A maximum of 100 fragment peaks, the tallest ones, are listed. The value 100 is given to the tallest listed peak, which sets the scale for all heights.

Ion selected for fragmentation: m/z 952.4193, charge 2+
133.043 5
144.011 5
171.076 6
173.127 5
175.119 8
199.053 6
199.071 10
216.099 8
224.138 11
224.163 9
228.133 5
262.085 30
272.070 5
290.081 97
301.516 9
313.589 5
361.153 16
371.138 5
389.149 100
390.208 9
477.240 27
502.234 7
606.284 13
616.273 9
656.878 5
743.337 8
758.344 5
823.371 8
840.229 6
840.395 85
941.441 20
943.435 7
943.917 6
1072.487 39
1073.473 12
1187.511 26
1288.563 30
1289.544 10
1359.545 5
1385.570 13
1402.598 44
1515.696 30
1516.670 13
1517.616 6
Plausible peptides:
1. C[+57.0215]EVLNTDMTPHESNTR (secure)
Monoisotopic mass: 1902.8200 Da | Error: +2.1 ppm | Explained intensity: 83% | Bonds covered: 13 of 15 | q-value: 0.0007 | Source protein: Glutamine synthetase (OGH68_09730, A0ABY6I683) | Location: 78-93 | Neutral mass: 1902.824 Da | Stretches of unproven order: C1-E2, N14-T15
Assignments: [(175.12, "y(1)"), (390.21, "y(3)"), (477.24, "y(4)"), (606.28, "y(5)"), (743.34, "y(6)"), (840.40, "y(7)"), (941.44, "y(8)"), (1072.49, "y(9)"), (1187.51, "y(10)"), (1288.56, "y(11)"), (1402.60, "y(12)"), (1515.70, "y(13)"), (758.34, "y(13)++"), (290.08, "b(2)"), (389.15, "b(3)"), (502.23, "b(4)"), (616.27, "b(5)"), (823.37, "y(7)-NH3"), (1385.57, "y(12)-NH3"), (272.07, "b(2)-H2O"), (371.14, "b(3)-H2O"), (133.04, "a(1)"), (262.09, "a(2)"), (361.15, "a(3)"), (943.92, "precursor-NH3++"), (216.10, "int(NT)"), (228.13, "int(LN)")]

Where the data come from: Material from Streptomyces peucetius subsp. caesius was analysed. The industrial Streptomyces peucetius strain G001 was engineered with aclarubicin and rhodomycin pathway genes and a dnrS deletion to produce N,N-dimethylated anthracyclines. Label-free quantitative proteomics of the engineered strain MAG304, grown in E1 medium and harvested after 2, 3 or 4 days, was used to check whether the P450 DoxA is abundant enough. Proteolysis was carried out with trypsin. The measurements used Q Exactive HF as the mass spectrometer and HCD for fragmentation.